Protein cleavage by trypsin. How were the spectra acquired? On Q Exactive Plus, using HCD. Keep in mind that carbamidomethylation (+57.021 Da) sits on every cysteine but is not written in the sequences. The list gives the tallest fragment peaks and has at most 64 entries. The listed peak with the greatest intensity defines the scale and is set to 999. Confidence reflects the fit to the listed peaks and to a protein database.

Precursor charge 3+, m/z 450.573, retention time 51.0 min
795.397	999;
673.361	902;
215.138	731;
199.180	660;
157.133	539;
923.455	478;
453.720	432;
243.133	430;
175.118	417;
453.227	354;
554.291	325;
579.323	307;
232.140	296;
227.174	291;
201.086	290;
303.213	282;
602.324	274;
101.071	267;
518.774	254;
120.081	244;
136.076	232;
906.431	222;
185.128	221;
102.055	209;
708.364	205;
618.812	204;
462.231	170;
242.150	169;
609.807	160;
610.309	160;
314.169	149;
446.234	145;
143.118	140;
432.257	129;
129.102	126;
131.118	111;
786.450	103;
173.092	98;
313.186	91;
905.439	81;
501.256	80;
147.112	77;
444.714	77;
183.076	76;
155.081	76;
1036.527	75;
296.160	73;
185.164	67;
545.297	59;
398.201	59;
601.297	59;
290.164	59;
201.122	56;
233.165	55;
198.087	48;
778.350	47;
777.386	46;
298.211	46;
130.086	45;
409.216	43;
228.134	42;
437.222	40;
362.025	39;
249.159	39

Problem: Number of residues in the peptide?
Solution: The peptide has 11 residues.

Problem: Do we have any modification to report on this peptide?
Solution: Nope.

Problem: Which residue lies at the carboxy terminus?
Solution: Arginine (R).

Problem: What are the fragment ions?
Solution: 795.40 y6 | 215.14 a2 | 157.13 int(AL-CO) | 923.46 y7 | 453.72 y7-NH3^2+ | 243.13 b2 | 175.12 y1 | 453.23 y7-H2O^2+ | 554.29 y9^2+ | 579.32 y4 | 201.09 int(EA) | 303.21 y2 | 101.07 immonium Q | 518.77 y8^2+ | 120.08 immonium F | 906.43 y7-NH3 | 185.13 int(AL) | 102.06 immonium E | 708.36 y5 | 618.81 y10^2+ | 462.23 y7^2+ | 242.15 int(LQ) | 609.81 y10-H2O^2+ | 610.31 y10-H2O^2+ 13C | 314.17 b3 | 432.26 y3 | 173.09 int(EA-CO) | 313.19 int(ALQ) | 905.44 y7-H2O | 183.08 int(EA-H2O) | 296.16 b3-H2O | 398.20 y6^2+ | 290.16 y4^2+ | 777.39 y6-H2O

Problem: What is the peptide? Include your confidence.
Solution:
#1 IEALQSEFEKR (99%)
Likely interfering peptide: LLAGVVDGR [z=2] - 227.17 b2 | 232.14 y2 | 298.21 b3 | 446.23 y4 | 602.32 y6 | 673.36 y7